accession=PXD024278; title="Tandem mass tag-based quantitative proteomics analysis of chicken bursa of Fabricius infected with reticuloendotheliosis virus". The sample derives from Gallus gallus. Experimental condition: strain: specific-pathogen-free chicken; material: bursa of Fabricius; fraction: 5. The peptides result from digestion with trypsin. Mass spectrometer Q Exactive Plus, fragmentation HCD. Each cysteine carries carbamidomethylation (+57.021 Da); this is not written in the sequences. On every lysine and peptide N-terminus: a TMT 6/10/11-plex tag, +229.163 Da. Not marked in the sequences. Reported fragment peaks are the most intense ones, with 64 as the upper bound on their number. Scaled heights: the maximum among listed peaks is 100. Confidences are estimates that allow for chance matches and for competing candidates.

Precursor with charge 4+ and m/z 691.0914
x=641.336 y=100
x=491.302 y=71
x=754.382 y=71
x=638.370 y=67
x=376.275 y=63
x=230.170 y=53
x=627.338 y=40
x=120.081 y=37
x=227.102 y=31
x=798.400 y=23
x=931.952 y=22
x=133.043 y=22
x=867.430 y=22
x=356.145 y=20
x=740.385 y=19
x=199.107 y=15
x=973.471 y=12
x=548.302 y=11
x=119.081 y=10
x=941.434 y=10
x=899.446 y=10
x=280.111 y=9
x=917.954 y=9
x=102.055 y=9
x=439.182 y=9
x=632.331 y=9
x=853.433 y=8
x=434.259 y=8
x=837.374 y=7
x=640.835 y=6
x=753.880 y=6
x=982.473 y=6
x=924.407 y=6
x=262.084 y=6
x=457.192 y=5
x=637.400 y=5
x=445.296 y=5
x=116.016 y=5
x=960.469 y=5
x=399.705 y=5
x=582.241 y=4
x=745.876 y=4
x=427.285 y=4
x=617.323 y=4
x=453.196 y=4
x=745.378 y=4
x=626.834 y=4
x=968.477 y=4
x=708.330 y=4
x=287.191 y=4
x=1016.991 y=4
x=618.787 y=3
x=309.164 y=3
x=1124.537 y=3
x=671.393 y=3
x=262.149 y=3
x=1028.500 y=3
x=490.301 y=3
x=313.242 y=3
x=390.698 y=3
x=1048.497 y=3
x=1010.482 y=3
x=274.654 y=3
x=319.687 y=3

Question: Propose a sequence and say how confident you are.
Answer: GFNCESKPEPEETCFDK
Probability: 0.99
Alternative assignments: none found

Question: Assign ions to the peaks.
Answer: 641.336 b7(2+), 491.302 y2, 754.382 b9(2+), 638.370 y3, 376.275 y1, 230.170 whole tag, 120.081 imm. F, 227.102 int PE, 798.400 y4, 931.952 b12(2+), 133.043 imm. C(cam), 867.430 b11(2+), 356.145 int EPE, 199.107 int PE-CO, 973.471 b13-H2O(2+), 548.302 b3, 899.446 y5, 102.055 imm. E, 632.331 b7-H2O(2+), 434.259 b2, 837.374 b5, 982.473 b13(2+), 924.407 b6, 262.084 int TC, 457.192 int PEET, 445.296 int SK, 399.705 y4(2+), 582.241 int PEPEE, 745.876 b9-NH3(2+), 427.285 int SK-H2O, 453.196 int PEPE, 745.378 b9-H2O(2+), 708.330 b4, 287.191 b1, 618.787 y8-H2O(2+), 671.393 int ESKP, 390.698 y4-H2O(2+), 1010.482 y6-H2O, 319.687 y3(2+)

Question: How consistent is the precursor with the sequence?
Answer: The computed m/z is 691.0909; the error is therefore +0.8 ppm.